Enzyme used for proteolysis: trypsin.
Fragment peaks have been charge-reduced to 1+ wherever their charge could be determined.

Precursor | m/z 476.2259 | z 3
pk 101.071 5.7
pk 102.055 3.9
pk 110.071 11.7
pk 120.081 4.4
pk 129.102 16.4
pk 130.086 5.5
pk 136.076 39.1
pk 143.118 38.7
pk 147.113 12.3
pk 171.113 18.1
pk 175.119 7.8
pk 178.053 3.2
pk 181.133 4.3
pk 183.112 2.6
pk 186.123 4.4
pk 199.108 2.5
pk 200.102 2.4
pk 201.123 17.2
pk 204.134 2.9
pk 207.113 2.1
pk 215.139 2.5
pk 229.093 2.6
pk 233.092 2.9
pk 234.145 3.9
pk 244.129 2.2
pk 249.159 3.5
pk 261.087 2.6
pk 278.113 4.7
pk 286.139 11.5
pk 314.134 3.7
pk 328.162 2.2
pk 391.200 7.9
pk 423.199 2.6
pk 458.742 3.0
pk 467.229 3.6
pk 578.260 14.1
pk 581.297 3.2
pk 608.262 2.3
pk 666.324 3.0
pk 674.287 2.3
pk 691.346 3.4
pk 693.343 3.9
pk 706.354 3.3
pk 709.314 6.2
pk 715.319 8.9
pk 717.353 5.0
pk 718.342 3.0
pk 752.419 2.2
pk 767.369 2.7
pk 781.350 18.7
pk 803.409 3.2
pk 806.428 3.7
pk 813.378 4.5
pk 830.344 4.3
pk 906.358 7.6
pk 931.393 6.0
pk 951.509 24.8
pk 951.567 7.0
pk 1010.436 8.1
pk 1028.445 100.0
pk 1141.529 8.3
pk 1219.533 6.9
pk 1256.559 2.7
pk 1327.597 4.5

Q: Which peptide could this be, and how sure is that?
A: VADIPTDHPSC[+57.0215]SK, probability 99%

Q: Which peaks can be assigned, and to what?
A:
ion	m/z
y1	147.113
y2	234.145
y5	578.260
y6	715.319
y7	830.344
y8	931.393
y9	1028.445
y10	1141.529
y11	1256.559
y12	1327.597
b2	171.113
b3	286.139
y1-H2O	129.102
y1-NH3	130.086
y9-H2O	1010.436
a2	143.118
int(PT)	199.108
int(PTD)	314.134
imm(H)	110.071

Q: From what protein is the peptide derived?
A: FHA domain-containing protein DDL isoform X1 (LOC104245935, A0A1U7YA21, Nicotiana sylvestris), residues 442 to 454 (not unique: other genes encoding it, 1).

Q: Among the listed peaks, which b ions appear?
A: b2 and b3.